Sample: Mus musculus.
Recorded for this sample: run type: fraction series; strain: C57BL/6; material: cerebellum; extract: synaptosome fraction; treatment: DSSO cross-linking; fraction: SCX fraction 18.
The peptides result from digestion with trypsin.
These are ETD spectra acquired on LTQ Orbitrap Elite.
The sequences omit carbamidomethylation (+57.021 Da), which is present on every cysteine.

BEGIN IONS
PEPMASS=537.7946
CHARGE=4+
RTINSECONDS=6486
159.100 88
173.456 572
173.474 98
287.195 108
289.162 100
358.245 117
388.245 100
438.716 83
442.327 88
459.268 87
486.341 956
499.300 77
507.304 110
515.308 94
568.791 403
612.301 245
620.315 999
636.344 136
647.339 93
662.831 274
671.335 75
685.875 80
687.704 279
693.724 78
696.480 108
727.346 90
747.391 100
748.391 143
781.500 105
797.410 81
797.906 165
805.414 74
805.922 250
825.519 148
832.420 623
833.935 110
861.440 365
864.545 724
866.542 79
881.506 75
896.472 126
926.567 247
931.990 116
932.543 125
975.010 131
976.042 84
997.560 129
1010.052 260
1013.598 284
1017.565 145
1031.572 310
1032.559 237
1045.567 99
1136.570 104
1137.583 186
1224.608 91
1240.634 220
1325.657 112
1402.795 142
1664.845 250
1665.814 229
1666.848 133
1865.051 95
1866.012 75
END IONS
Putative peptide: ALGVKLPETSLFETEETRK (prob. 99%)
Chemical formula: C95H158N24O32
Monoisotopic mass: 2147.1474 Da
Precursor mass error: +0.9 ppm
Backbone bonds with an ion: 12 of 18
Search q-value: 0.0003
Source protein: Lysine--tRNA ligase (Kars1, Q99MN1)
Taxon: Mus musculus
Precursor neutral mass: 2147.149 Da
Order taken from the database: L2-V4, L6-P7, L11-F12, T14-E16
What each peak is:
287.195	z2
358.245	c4
388.245	z3
438.716	z7²⁺
486.341	c5
507.304	c10²⁺
568.791	z9²⁺
612.301	z10²⁺
647.339	z5+H
662.831	z11²⁺
687.704	z18³⁺
696.480	c7
727.346	z12²⁺
825.519	c8
832.420	z14²⁺
896.472	z15²⁺
926.567	c9
931.990	c17²⁺
1010.052	c18²⁺
1013.598	c10
1136.570	z9
1137.583	z9+H
1224.608	z10+H
1325.657	z11+H
1402.795	c13
1664.845	z14+H